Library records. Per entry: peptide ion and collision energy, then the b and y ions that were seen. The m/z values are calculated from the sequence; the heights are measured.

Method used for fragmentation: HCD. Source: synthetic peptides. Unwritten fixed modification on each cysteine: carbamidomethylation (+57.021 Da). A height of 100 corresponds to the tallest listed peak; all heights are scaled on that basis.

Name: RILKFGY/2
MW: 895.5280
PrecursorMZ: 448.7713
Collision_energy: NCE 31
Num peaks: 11
182.081 54 y1
239.103 50 y2
270.192 6 b2
329.724 36 b5^2+
358.234 29 b6^2+
383.277 33 b3
386.171 8 y3
511.371 100 b4
514.266 10 y4
658.440 24 b5
715.461 15 b6

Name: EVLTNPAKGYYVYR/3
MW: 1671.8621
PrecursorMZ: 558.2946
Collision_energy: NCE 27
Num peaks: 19
175.119 2 y1
229.118 8 b2
300.661 2 y4^2+
338.182 5 y2
437.251 9 y3
474.751 9 y7^2+
510.269 4 y8^2+
537.285 3 b10^2+
558.795 100 y9^2+
600.314 17 y4
615.817 34 y10^2+
666.341 52 y11^2+
722.883 62 y12^2+
763.377 5 y5
772.417 2 y13^2+
820.399 22 y6
948.494 7 y7
1019.531 3 y8
1116.584 6 y9

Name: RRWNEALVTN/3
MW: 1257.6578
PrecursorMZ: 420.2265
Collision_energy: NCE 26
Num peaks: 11
133.061 50 y1
234.108 16 y2
371.691 8 b5^2+
407.209 22 b6^2+
463.751 100 b7^2+
499.289 37 b3
513.286 79 b8^2+
563.809 36 b9^2+
613.332 2 b4
813.411 2 b6
926.495 5 b7

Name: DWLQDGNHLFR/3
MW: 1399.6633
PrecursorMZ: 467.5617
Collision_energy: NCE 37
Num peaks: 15
175.119 56 y1
286.669 35 y4^2+
302.114 57 b2
322.187 83 y2
343.690 5 y5^2+
372.201 17 y6^2+
429.714 16 y7^2+
435.271 75 y3
493.744 6 y8^2+
550.286 4 y9^2+
572.330 46 y4
686.373 10 y5
743.395 77 y6
858.422 100 y7
986.480 19 y8

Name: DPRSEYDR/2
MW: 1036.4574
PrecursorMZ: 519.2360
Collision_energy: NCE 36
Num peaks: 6
175.119 13 y1
413.196 1 y6^2+
453.209 11 y3
461.723 100 y7^2+
669.284 6 y5
748.326 12 b6

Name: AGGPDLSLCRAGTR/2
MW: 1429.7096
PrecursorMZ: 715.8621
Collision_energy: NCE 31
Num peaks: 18
175.119 10 y1
186.087 2 b3
333.188 3 y3
398.167 5 b5
404.225 5 y4
460.740 4 y8^2+
511.251 3 b6
517.282 100 y9^2+
623.322 5 y11^2+
651.833 9 y12^2+
680.344 4 y13^2+
720.357 1 y6
833.441 1 y7
920.473 2 y8
1027.499 2 b10
1098.536 2 b11
1155.557 1 b12
1256.605 4 b13

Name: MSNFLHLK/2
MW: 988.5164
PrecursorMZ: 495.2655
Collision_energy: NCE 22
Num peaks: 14
147.113 28 y1
219.080 41 b2
260.197 23 y2
333.123 11 b3
386.229 22 y6^2+
397.256 18 y3
429.745 41 y7^2+
480.191 8 b4
510.340 28 y4
593.275 4 b5
657.408 29 y5
730.334 5 b6
771.451 77 y6
858.483 100 y7

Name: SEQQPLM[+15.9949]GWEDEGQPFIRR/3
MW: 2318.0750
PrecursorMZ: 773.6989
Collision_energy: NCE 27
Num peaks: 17
175.119 2 y1
217.082 11 b2
345.140 11 b3
473.199 8 b4
501.778 4 y8^2+
559.291 1 y9^2+
623.812 1 y10^2+
716.852 2 y11^2+
745.363 12 y12^2+
818.880 5 y13^2+
830.371 1 b7
875.422 4 y14^2+
923.949 100 y15^2+
987.978 15 y16^2+
1002.548 2 y8
1052.007 7 y17^2+
1117.575 1 y9

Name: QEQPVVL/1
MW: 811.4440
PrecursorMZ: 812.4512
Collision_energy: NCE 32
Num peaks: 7
231.170 33 y2
258.108 52 b2
386.167 100 b3
427.292 77 y4
555.350 9 y5
582.288 19 b5
681.357 10 b6

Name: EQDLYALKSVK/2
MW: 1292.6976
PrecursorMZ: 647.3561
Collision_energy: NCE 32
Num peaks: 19
147.113 39 y1
246.181 11 y2
258.108 24 b2
333.213 52 y3
373.135 29 b3
404.750 9 y7^2+
461.308 52 y4
486.219 8 b4
518.805 11 y9^2+
574.392 32 y5
582.835 6 y10^2+
645.429 97 y6
649.283 2 b5
720.320 3 b6
808.493 100 y7
921.577 26 y8
1036.604 55 y9
1048.531 3 b9
1147.599 3 b10

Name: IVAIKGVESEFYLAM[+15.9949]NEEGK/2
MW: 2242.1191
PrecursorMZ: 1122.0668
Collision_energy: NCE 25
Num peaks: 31
204.134 23 y2
213.160 14 b2
284.197 88 b3
333.177 31 y3
397.281 79 b4
462.219 12 y4
525.376 22 b5
576.262 46 y5
582.397 23 b6
681.466 76 b7
723.298 44 y6
794.335 75 y7
810.508 43 b8
897.540 14 b9
907.419 49 y8
923.930 56 y16^2+
980.472 32 y17^2+
1015.991 53 y18^2+
1026.583 17 b10
1065.525 15 y19^2+
1070.482 30 y9
1173.651 34 b11
1217.551 34 y10
1336.715 19 b12
1346.593 11 y11
1433.625 49 y12
1449.799 38 b13
1520.836 19 b14
1562.668 53 y13
1718.758 100 y15
1846.853 21 y16